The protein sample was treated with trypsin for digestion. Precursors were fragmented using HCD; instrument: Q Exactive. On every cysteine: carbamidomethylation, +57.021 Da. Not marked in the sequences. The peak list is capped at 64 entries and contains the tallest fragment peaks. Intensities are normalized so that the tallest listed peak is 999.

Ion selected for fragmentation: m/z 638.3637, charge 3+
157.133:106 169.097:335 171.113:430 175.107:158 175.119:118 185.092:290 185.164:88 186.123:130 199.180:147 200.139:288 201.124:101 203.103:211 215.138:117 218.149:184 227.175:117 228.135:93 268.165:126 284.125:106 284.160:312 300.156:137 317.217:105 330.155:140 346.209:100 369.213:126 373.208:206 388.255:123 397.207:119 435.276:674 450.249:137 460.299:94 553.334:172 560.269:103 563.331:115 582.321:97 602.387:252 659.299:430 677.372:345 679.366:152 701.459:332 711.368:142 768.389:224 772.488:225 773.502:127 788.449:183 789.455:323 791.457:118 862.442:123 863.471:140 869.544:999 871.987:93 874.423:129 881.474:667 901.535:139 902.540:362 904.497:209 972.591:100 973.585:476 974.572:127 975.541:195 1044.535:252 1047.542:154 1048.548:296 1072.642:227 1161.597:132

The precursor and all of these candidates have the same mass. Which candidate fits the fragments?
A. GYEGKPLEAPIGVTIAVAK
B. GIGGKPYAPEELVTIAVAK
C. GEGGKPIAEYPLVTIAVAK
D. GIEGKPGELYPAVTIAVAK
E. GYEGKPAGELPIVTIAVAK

D

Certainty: 99%
Matched peaks:
b2: 171.113
y2-H2O: 200.139
y2-NH3: 201.124
y2: 218.149
internal PAV: 268.165
internal PGE: 284.125
b3: 300.156
y3: 317.217
internal PAVT: 369.213
y4: 388.255
internal PGEL: 397.207
y9++: 435.276
internal PAVTIA: 553.334
internal PGELY: 560.269
b6: 582.321
y6: 602.387
y7: 701.459
b8: 768.389
y8: 772.488
y9: 869.544
y17++: 871.987
b9: 881.474
b10: 1044.535
Likely interfering peptide: TTVAIDTILAQK, charge 2, m/z 637.37; its peaks: b2 203.103, y3 346.209, b4 373.208, y7 788.449, y8 901.535